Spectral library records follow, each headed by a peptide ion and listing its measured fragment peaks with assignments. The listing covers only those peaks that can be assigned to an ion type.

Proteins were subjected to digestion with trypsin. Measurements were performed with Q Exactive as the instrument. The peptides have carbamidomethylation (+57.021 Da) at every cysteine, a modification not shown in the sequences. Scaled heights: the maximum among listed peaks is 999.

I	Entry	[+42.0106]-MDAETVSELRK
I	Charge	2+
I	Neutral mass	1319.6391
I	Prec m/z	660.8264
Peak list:
> 102.055 753 "imm. E"
> 104.053 458 "imm. M"
> 129.102 268 "y(1)-H2O"
> 130.086 195 "y(1)-NH3"
> 146.063 590 "a(1)"
> 147.112 268 "y(1)"
> 174.058 565 "b(1)"
> 289.085 999 "b(2)"
> 332.127 174 "a(3)"
> 360.121 648 "b(3)"
> 416.297 172 "y(3)"
> 572.196 182 "b(5)-H2O"
> 574.295 160 "y(10)++"
> 632.370 542 "y(5)"
> 832.488 754 "y(7)"
> 961.529 481 "y(8)"
$$$$
Match confidence: firm, 99%

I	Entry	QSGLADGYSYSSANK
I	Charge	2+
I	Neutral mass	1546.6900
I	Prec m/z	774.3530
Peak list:
> 188.103 158 "a(2)"
> 198.086 159 "b(2)-H2O"
> 216.098 290 "b(2)"
> 273.120 237 "b(3)"
> 368.193 161 "b(4)-H2O"
> 369.177 668 "b(4)-NH3"
> 419.224 174 "y(4)"
> 440.215 236 "b(5)-NH3"
> 506.258 566 "y(5)"
> 756.353 537 "y(7)"
> 919.420 205 "y(8)"
> 976.440 690 "y(9)"
> 1091.465 765 "y(10)"
> 1162.501 999 "y(11)"
$$$$
Match confidence: firm, 99%

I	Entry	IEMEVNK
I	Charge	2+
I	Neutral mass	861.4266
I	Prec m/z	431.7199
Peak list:
> 72.081 47 "imm. V"
> 84.045 10 "imm. E-H2O"
> 86.097 999 "imm. L/I"
> 102.055 35 "imm. E"
> 104.053 16 "imm. M"
> 129.102 67 "y(1)-H2O"
> 147.113 32 "y(1)"
> 215.139 229 "a(2)"
> 233.094 20 "int(EM-CO)"
> 243.133 154 "b(2)"
> 244.131 14 "y(2)-NH3"
> 261.091 45 "int(EM)"
> 261.155 111 "y(2)"
> 360.223 47 "y(3)"
> 372.121 12 "int(EME-H2O)"
> 390.130 15 "int(EME)"
> 489.267 43 "y(4)"
> 620.307 188 "y(5)"
> 749.347 112 "y(6)"
$$$$
Match confidence: firm, 99%

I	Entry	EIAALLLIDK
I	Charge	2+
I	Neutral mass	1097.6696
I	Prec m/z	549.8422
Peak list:
> 157.134 39 "int(IA-CO)"
> 185.128 49 "int(IA)"
> 199.180 125 "int(LL-CO)"
> 215.139 999 "a(2)"
> 225.123 95 "b(2)-H2O"
> 227.175 217 "int(LL)"
> 243.134 115 "b(2)"
> 244.131 48 "y(2)-H2O"
> 256.167 226 "int(IAA)"
> 262.139 292 "y(2)"
> 296.161 531 "b(3)-H2O"
> 298.212 144 "int(ALL)"
> 314.172 35 "b(3)"
> 340.260 90 "int(LLL)"
> 342.200 47 "int(LID)"
> 367.198 246 "b(4)-H2O"
> 369.250 237 "int(IAAL)"
> 375.224 343 "y(3)"
> 411.297 102 "int(ALLL)"
> 455.286 29 "int(LLID)"
> 480.280 52 "b(5)-H2O"
> 488.310 281 "y(4)"
> 601.392 322 "y(5)"
> 714.479 336 "y(6)"
> 785.509 222 "y(7)"
> 856.554 367 "y(8)"
$$$$
Match confidence: firm, 99%

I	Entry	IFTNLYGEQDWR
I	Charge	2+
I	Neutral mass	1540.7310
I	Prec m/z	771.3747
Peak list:
> 158.093 73 "y(1)-NH3"
> 159.092 105 "imm. W"
> 175.119 379 "y(1)"
> 216.098 371 "int(TN)"
> 233.165 533 "a(2)"
> 261.160 353 "b(2)"
> 329.183 160 "int(TNL)"
> 361.199 994 "y(2)"
> 476.251 108 "b(4)"
> 604.280 122 "y(4)"
> 790.345 678 "y(6)"
> 953.416 999 "y(7)"
> 1180.555 155 "y(9)"
> 1281.589 594 "y(10)"
$$$$
Match confidence: firm, 99%

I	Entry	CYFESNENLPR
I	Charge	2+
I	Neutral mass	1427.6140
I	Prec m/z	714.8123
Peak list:
> 175.119 101 "y(1)"
> 249.123 65 "int(FE-CO)"
> 255.146 67 "y(2)-NH3"
> 272.172 203 "y(2)"
> 277.118 59 "int(FE)"
> 296.106 999 "a(2)"
> 324.101 240 "b(2)"
> 364.152 23 "int(FES)"
> 385.256 36 "y(3)"
> 471.168 134 "b(3)"
> 499.299 93 "y(4)"
> 742.384 85 "y(6)"
> 829.416 354 "y(7)"
> 958.461 312 "y(8)"
> 1088.506 24 "y(9)-NH3"
> 1105.525 463 "y(9)"
> 1268.581 32 "y(10)"
$$$$
Match confidence: firm, 99%